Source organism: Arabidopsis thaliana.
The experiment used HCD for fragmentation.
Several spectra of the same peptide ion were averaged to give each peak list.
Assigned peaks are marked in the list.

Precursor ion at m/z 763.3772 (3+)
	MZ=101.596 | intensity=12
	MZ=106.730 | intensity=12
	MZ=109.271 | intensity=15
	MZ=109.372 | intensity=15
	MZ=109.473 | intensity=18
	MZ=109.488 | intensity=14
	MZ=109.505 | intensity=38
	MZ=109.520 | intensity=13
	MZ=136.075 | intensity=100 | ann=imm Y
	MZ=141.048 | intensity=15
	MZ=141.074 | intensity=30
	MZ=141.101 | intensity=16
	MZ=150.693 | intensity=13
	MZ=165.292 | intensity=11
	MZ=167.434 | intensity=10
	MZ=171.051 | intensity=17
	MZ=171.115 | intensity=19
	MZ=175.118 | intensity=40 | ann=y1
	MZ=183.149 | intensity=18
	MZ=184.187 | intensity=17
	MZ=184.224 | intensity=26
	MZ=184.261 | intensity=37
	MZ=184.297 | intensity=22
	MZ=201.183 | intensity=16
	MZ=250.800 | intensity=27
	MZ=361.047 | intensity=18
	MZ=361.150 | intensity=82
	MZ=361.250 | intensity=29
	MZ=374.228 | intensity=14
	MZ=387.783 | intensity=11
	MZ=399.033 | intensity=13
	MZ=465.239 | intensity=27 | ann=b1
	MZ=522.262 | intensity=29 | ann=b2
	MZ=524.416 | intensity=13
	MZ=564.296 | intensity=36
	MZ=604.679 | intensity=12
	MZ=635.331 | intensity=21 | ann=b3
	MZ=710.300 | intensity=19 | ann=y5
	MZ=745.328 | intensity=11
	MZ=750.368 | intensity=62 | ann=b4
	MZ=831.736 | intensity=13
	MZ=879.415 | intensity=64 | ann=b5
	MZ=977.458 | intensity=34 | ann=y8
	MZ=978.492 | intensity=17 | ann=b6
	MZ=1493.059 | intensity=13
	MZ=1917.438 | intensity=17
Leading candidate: (+304.21)-C(+57.02)GIDEVYGLGPLNEYER 0.99
Modified residues: an iTRAQ 8-plex tag on the N-terminus and carbamidomethylation on C1
Formula: C93[13C]7H154N25[15N]O33S
Intensity explained: 37%
Bonds covered: 9 of 16
Protein match: Malate dehydrogenase 1, peroxisomal (PMDH1, O82399)
Taxon: Arabidopsis thaliana
Stretches of unproven order: Y7-L9, G10-L12, N13-E16